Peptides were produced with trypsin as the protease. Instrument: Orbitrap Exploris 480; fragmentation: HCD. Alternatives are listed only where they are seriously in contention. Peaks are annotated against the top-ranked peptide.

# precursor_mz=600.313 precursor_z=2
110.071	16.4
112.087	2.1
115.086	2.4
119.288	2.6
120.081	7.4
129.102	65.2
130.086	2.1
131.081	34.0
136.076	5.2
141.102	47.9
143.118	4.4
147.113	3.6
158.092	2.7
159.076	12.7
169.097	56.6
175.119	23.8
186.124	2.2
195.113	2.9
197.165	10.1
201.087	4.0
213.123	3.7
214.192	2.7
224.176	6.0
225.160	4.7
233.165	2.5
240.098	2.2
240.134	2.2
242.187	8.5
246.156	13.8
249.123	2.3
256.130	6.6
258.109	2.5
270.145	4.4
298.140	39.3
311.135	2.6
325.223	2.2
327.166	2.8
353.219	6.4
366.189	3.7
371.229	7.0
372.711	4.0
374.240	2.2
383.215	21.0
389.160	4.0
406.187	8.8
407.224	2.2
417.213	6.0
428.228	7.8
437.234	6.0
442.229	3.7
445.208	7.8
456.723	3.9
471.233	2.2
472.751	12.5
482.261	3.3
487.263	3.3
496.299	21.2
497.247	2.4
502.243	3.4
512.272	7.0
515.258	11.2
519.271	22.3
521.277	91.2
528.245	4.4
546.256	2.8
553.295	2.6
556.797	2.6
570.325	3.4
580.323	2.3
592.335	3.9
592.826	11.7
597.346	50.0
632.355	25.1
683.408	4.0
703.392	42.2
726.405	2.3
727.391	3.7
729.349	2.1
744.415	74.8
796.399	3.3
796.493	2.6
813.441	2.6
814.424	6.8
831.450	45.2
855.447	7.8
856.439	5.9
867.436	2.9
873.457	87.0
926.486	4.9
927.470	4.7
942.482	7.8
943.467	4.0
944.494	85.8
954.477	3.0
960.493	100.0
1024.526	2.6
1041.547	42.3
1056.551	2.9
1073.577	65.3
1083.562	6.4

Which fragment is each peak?
175.119 y1 +R, 246.156 y2 +A, 383.215 y3 +H, 496.299 y4 +L, 597.346 y5 +T, 744.415 y6 +F, 372.711 y6++, 873.457 y7 +E, 437.234 y7++, 944.494 y8 +A, 472.751 y8++, 1041.547 y9 +P, 521.277 y9++, 556.797 y10++ +A, 159.076 b2 +SA, 256.130 b3 +P, 327.166 b4 +A, 954.477 b9, 158.092 y1-NH3, 366.189 y3-NH3, 580.323 y5-NH3, 726.405 y6-H2O, 727.391 y6-NH3, 855.447 y7-H2O, 856.439 y7-NH3, 428.228 y7-H2O++, 926.486 y8-H2O, 927.470 y8-NH3, 1024.526 y9-NH3, 512.272 y9-H2O++, 131.081 a2, 141.102 internal AP-CO, 169.097 internal AP, 201.087 internal AE, 240.134 internal APA, 249.123 internal FT, 298.140 internal PAE, 445.208 internal PAEF, 546.256 internal PAEFT, 110.071 immonium H, 112.087 immonium R-NH3, 120.081 immonium F

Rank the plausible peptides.
SAPAEFTLHAR
Est. probability: 99%
Next best: nothing close

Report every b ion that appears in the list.
b2, b3, b4 and b9.

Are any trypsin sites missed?
Count: 0.

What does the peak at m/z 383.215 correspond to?
Peak m/z 383.215 -> y3: the last 3 residues (HAR), charge 1+.